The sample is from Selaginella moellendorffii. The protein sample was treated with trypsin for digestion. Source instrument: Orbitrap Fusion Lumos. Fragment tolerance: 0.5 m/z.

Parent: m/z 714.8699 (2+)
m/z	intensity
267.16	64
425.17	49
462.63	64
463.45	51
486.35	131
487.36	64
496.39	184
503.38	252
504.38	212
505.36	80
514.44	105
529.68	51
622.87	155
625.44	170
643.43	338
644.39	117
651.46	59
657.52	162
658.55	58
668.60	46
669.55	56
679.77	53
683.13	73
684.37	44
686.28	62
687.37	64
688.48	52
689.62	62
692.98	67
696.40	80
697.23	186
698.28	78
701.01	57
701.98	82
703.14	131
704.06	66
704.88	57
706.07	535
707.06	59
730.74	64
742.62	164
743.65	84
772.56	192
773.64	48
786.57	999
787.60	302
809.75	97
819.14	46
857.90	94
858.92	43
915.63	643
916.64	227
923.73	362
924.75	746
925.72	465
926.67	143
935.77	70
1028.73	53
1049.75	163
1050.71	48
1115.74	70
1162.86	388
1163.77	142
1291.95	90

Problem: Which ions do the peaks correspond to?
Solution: y6+ at 689.62, y7+ +P at 786.57, y8+ +E at 915.63, y9+ +I at 1028.73, y10+ +S at 1115.74, y11++ +E at 622.87, b5+ at 514.44, b6+ +E at 643.43, b5-H2O+ at 496.39, b6-H2O+ at 625.44, a5+ at 486.35, prec-H2O++ at 706.07, b6+ iso1 at 644.39, y7+ iso1 at 787.60, y8+ iso1 at 916.64

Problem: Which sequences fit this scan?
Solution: LAESIEPSLNAER, probability 0.99